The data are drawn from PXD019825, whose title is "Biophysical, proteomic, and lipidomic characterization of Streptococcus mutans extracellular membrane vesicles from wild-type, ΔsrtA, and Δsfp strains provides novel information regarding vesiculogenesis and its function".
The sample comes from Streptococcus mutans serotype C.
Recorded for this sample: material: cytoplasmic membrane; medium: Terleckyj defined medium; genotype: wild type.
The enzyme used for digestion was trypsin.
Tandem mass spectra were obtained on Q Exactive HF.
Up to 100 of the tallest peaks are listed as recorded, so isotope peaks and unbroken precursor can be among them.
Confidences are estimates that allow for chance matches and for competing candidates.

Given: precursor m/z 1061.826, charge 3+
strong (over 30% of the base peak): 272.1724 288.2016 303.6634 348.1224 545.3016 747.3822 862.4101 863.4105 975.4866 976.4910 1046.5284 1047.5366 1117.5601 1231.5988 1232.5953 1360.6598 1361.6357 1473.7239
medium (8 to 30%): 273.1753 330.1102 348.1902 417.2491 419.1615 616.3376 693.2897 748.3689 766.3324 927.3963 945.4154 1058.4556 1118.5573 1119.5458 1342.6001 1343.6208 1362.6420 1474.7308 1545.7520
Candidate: MDTYSLYAIYAAM(+15.99)EAIENAALDMAQEIR, confident
Molecular formula: C138H215N33O47S3 | Calculated monoisotopic mass: 3182.4610 Da | Bonds covered: 14 of 27 | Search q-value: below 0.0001 | From protein: 3-oxoacyl-[acyl-carrier-protein] synthase 2 (fabF, A0AAX1K2D4) | Location: 71-98 | Organism: Streptococcus mutans
Marked peaks: y2 (288.2016), b3-H2O (330.1102), b3 (348.1224), internal LYA (348.1902), y3 (417.2491), internal AAM(+15.99)E (419.1615), y4 (545.3016), y5 (616.3376), b6-H2O (693.2897), y6 (747.3822), y7 (862.4101), y7 M+1 (863.4105), b8-H2O (927.3963), b8 (945.4154), y8 (975.4866), y8 M+1 (976.4910), y9 (1046.5284), y9 M+1 (1047.5366), y10 (1117.5601), y10 M+1 (1118.5573), y11 (1231.5988), y11 M+1 (1232.5953), y12-NH3 (1343.6208), y12 (1360.6598), y13 (1473.7239), y13 M+1 (1474.7308)